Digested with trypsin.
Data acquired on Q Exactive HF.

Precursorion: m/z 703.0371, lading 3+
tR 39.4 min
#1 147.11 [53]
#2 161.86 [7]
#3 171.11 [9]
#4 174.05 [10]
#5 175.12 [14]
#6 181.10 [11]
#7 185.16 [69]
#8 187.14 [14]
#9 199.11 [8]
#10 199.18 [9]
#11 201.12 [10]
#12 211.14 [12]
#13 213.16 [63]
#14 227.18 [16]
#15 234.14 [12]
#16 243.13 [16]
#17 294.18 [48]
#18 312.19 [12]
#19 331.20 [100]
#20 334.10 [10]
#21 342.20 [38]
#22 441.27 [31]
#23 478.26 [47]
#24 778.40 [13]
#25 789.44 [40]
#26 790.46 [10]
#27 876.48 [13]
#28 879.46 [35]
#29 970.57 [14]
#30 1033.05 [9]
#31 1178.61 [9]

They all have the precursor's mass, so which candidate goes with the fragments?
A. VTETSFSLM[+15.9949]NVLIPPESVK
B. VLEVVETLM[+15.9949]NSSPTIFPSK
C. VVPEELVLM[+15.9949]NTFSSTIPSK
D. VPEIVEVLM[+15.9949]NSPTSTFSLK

B (VLEVVETLM[+15.9949]NSSPTIFPSK). Number of matched b and y ions: 2 for A, 9 for B, 3 for C and 1 for D.

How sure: 99%
Peak labels: 147.11 is y1; 234.14 is y2; 331.20 is y3; 478.26 is y4; 789.44 is y7; 876.48 is y8; 213.16 is b2; 342.20 is b3; 441.27 is b4; 185.16 is a2; 171.11 is internal PT-CO; 181.10 is internal PT-H2O; 199.11 is internal PT; 243.13 is internal LE; 294.18 is internal PTI-H2O; 312.19 is internal PTI